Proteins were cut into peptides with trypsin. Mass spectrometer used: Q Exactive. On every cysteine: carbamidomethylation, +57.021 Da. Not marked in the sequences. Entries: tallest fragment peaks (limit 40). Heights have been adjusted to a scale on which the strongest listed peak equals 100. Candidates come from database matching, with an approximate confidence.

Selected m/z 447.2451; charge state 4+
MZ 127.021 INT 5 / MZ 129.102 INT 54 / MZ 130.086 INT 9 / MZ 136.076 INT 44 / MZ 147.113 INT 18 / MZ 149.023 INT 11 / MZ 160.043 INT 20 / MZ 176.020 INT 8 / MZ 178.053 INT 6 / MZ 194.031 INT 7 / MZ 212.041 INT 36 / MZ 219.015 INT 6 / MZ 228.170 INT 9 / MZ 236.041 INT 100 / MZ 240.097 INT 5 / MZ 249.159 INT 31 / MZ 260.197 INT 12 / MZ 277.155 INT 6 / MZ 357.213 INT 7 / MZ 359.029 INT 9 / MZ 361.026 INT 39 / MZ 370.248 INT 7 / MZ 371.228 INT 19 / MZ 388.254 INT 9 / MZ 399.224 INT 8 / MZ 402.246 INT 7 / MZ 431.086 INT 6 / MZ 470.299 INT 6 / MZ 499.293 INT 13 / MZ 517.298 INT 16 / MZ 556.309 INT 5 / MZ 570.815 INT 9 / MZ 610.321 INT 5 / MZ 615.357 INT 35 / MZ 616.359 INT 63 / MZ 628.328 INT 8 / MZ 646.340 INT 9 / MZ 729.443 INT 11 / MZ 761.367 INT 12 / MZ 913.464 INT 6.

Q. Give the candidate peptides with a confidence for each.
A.
1. VKELKEQGLDEEQLK [0.99]

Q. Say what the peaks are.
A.
y1-H2O+	129.102
y1-NH3+	130.086
y1+	147.113
b2+	228.170
y2+	260.197
b3+	357.213
y3-NH3+	371.228
y3+	388.254
b4+	470.299
y4+	517.298
b10++	570.815
y5-H2O+	628.328
y5+	646.340
y6+	761.367
y8-H2O+	913.464